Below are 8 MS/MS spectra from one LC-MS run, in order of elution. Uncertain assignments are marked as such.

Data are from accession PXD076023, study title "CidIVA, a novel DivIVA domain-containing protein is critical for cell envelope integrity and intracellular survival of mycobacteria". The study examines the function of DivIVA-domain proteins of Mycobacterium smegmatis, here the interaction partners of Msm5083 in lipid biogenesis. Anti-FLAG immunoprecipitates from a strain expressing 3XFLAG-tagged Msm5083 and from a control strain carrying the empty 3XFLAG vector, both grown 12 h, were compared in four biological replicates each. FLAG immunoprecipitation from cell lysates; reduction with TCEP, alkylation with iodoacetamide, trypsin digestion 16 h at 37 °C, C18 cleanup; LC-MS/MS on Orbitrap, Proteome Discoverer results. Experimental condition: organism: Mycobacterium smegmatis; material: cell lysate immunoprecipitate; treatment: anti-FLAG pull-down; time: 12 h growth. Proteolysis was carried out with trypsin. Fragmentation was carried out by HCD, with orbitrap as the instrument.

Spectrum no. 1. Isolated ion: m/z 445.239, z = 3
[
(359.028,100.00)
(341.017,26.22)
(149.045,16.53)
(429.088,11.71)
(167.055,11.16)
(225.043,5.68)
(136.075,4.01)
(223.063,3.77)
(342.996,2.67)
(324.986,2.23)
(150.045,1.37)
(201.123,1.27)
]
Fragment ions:
ion	m/z
immonium Y	136.075
Top hit: YDLDENLKPVK
Assignment confidence: 60%
Could also be: none in contention
Neutral mass: 1332.695 Da

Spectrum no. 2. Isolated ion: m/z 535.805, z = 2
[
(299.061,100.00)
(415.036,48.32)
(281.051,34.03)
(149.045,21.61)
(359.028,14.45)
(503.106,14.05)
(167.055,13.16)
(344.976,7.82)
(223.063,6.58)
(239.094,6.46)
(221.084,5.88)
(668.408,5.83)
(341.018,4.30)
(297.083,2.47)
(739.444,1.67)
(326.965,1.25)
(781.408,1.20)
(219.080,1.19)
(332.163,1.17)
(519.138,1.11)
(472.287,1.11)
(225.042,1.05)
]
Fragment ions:
ion	m/z
y4	472.287
y6	668.408
y7	739.444
b3	332.163
Top hit: LAM(+15.99)APVPSLR
Assignment confidence: 90%
Could also be: none in contention
Calculated monoisotopic mass: 1069.5954 Da
Neutral mass: 1069.595 Da

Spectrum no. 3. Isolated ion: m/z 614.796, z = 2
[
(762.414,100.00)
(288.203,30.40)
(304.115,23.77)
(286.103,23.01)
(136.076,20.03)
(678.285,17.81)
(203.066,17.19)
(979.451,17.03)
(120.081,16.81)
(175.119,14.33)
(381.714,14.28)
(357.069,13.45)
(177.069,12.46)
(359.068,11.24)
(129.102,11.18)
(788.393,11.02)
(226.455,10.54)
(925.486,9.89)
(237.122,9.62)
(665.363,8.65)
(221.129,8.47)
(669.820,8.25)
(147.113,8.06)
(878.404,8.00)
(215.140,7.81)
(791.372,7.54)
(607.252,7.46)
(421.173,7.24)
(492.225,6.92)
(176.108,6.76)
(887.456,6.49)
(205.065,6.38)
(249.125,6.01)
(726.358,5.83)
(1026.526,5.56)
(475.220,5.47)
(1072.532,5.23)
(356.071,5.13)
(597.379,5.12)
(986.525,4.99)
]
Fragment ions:
ion	m/z
y1	175.119
y2	288.203
y5	665.363
y6	762.414
y6++	381.714
y7	925.486
y8	1026.526
b2	203.066
b3	304.115
b3-H2O	286.103
int(PYVD)	475.220
immonium Y	136.076
Top hit: SDTYPYVDIR
Assignment confidence: 99%
Could also be: none in contention
Calculated monoisotopic mass: 1227.5772 Da
Neutral mass: 1227.577 Da
Further peaks fit a co-eluting peptide: FTTSLADMADR (2+), giving b2 249.125, y4 492.225, y5 607.252, y6 678.285, y7 791.372, y8 878.404, y9 979.451

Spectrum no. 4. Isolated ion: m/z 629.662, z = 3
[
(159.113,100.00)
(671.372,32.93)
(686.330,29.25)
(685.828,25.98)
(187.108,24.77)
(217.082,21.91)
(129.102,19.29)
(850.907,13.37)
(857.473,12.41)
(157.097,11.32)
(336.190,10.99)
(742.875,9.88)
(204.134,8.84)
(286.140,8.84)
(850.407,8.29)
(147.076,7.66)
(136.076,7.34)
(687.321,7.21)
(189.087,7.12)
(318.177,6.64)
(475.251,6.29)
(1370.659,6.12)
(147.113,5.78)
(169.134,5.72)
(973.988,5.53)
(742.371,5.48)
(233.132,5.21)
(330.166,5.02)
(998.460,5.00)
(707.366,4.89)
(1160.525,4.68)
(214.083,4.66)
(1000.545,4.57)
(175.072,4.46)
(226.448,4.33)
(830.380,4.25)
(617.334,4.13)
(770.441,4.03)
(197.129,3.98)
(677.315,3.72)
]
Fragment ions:
ion	m/z
y1	147.113
y5	475.251
y7	671.372
y7++	336.190
y8	770.441
y9	857.473
b2	157.097
b3	286.140
a2	129.102
int(EVT)	330.166
Top hit: GVEVTDTGASISVPVGDGVK
Assignment confidence: 90%
Could also be: none in contention
Calculated monoisotopic mass: 1885.9633 Da
Neutral mass: 1885.964 Da

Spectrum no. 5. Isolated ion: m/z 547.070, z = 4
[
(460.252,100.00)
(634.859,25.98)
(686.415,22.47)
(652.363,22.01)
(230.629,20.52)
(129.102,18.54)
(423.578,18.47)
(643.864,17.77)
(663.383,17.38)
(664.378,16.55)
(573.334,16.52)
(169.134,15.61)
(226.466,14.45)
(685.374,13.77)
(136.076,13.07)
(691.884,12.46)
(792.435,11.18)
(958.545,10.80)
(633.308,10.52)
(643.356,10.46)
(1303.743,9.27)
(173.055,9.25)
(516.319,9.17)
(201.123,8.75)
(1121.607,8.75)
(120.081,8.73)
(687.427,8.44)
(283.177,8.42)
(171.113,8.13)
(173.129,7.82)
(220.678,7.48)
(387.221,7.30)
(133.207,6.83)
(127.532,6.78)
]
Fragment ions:
ion	m/z
y4	460.252
y4++	230.629
y5	573.334
y6	686.415
b12	1303.743
b12++	652.363
b12-H2O++	643.356
b13-H2O++	691.884
int(VT-CO)	173.129
int(VT)	201.123
int(VTVS)	387.221
immonium F	120.081
Top hit: KVTDKPVTVSFTPVLIPTSR
Assignment confidence: 60%
Could also be: none in contention
Neutral mass: 2184.251 Da

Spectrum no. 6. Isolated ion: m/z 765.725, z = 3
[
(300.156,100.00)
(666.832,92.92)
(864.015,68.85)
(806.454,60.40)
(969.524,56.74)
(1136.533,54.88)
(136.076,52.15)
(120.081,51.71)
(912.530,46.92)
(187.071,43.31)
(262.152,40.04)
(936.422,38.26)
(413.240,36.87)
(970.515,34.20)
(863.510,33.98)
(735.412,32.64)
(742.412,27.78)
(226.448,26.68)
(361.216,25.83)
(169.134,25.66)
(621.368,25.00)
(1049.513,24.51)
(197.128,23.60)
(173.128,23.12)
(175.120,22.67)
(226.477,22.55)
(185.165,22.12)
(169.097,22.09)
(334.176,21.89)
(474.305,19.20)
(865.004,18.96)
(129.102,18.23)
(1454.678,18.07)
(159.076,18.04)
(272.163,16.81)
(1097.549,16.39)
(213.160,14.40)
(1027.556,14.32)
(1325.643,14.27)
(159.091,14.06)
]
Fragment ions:
ion	m/z
y1	175.120
y2	262.152
y3	361.216
y4	474.305
y5	621.368
y6	735.412
y7	806.454
y8	969.524
y11	1325.643
y12	1454.678
b2	187.071
b3	300.156
b4	413.240
b9	970.515
a2	159.076
a3	272.163
int(IV-CO)	185.165
int(IV)	213.160
immonium F	120.081
immonium Y	136.076
Top hit: DALIVESLENNQYANFLVSR
Assignment confidence: 99%
Could also be: none in contention
Calculated monoisotopic mass: 2294.1543 Da
Neutral mass: 2294.153 Da

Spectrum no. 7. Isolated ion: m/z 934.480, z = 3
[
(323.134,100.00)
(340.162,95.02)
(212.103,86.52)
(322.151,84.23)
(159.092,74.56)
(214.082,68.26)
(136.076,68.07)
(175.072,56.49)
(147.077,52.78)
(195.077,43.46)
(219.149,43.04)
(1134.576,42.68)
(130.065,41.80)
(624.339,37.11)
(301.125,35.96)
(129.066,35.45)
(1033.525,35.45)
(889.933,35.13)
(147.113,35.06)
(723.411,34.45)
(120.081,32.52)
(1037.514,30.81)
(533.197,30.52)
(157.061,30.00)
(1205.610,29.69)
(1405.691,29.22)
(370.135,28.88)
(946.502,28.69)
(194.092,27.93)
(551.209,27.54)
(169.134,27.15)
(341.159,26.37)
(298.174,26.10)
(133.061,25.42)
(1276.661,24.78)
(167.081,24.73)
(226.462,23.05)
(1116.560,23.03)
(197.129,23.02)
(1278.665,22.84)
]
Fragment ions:
ion	m/z
y1	147.113
y8	946.502
y9	1033.525
y10	1134.576
y11	1205.610
y12	1276.661
y13	1405.691
y10-H2O	1116.560
a2	219.149
immonium F	120.081
immonium Y	136.076
Top hit: FVPVEAQVVADQIEAATSAYDLHTVK
Assignment confidence: 90%
Could also be: none in contention
Calculated monoisotopic mass: 2800.4283 Da
Neutral mass: 2800.418 Da

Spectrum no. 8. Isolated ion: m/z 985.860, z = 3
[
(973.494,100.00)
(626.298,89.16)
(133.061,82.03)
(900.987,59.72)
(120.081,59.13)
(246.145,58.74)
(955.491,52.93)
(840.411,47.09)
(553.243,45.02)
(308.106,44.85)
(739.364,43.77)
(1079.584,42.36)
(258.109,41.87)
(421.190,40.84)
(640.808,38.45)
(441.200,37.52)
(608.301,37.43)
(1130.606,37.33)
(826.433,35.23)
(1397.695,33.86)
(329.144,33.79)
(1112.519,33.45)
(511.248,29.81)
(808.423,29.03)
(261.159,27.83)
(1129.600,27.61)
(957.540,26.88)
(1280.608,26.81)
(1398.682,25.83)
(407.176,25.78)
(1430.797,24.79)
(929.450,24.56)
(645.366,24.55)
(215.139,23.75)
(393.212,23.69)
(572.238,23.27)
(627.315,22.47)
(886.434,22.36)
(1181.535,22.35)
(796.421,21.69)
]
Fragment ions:
ion	m/z
y13	1430.797
y17++	900.987
y18++	957.540
y20++	1079.584
immonium F	120.081
Top hit: ILPVEDMPFLPDGTPVDIILNTHGVPR
Assignment confidence: 60%
Could also be: none in contention
Neutral mass: 2954.558 Da